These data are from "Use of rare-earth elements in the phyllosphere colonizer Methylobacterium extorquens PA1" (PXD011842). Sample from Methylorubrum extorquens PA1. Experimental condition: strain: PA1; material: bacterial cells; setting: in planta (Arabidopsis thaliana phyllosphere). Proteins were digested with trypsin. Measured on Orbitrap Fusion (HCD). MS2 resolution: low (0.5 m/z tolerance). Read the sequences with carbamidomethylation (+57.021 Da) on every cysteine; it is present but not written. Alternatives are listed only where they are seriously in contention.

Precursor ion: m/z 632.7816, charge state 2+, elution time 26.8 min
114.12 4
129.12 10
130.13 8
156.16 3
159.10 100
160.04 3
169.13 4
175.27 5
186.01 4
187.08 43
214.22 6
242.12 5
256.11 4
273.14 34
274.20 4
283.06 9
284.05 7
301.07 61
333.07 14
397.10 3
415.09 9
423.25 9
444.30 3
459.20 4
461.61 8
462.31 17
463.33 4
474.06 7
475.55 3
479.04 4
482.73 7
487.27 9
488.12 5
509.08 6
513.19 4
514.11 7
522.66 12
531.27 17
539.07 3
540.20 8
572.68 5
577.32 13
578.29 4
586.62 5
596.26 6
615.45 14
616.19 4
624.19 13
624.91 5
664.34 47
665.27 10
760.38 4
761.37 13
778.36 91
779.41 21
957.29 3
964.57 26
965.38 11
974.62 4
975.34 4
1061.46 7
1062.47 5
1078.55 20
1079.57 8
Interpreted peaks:
175.27	y1 +R
462.31	y4 +EGT
577.32	y5 +D
664.34	y6 +S
778.36	y7 +N
964.57	y8 +W
482.73	y8²⁺
1078.55	y9 +N
187.08	b2 +SV
301.07	b3 +N
487.27	b4 +W
444.30	y4-H2O
760.38	y7-H2O
761.37	y7-NH3
1061.46	y9-NH3
169.13	b2-H2O
283.06	b3-H2O
273.14	a3
459.20	a4
333.07	y3 or y6²⁺
463.33	y4 13C
578.29	y5 13C
665.27	y6 13C
779.41	y7 13C
965.38	y8 13C
1079.57	y9 13C
What it could be:
* SVNWNSDEGTR: 99%
PTMs: none; Mass error: +0.5 ppm; Share of listed intensity explained: 60%; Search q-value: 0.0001; Source protein: L,D-transpeptidase family protein (KEC54_08040, A0A1P8QIM4); Taxon: Methylorubrum extorquens; Observed mass: 1263.549 Da; Stretches of unproven order: S1-V2, E8-T10